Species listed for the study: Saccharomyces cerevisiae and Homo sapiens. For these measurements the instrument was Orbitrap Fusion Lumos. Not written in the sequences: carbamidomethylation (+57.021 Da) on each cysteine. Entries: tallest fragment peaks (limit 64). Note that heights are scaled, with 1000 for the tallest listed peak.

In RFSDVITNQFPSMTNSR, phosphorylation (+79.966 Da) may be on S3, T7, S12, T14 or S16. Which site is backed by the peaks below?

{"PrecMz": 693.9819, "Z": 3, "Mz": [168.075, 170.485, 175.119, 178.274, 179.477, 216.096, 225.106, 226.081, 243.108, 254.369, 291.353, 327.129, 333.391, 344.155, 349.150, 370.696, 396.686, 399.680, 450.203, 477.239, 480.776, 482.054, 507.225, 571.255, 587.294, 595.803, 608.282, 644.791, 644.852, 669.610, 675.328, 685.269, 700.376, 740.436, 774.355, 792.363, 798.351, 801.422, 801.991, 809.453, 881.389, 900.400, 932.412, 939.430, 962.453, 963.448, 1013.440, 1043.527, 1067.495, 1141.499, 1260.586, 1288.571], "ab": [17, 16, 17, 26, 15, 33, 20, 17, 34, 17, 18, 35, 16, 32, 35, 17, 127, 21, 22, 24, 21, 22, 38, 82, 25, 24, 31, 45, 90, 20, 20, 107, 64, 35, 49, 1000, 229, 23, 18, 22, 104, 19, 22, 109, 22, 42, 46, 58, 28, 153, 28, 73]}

Site: S3. Peptide: RFS[+79.9663]DVITNQFPSMTNSR. Ion(s) b6++ at 399.680, b5 at 685.269 and b6 at 798.351: match for S3, no match for T7. Checked against y7 at 792.363, b6 at 798.351 and b9 at 1141.499: S3 fits, no fit for S12. The modification must be on S3, not on T14, to fit y7 at 792.363, b6 at 798.351 and b9 at 1141.499.

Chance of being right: 99%
Labelled peaks: 175.119 y1, 216.096 internal-TN, 243.108 internal-NQ, 344.155 internal-TNQ, 396.686 y7++, 399.680 b6++, 450.203 b7++, 477.239 y4, 507.225 b8++, 571.255 b9++, 587.294 b5-H3PO4, 595.803 b10-H3PO4++, 608.282 y5, 644.791 b10++, 685.269 b5, 700.376 b6-H3PO4, 774.355 y7-H2O, 792.363 y7, 798.351 b6, 801.422 b7-H3PO4, 881.389 b7-H2O, 939.430 y8, 1013.440 b8, 1043.527 b9-H3PO4, 1067.495 y9, 1141.499 b9, 1260.586 a10, 1288.571 b10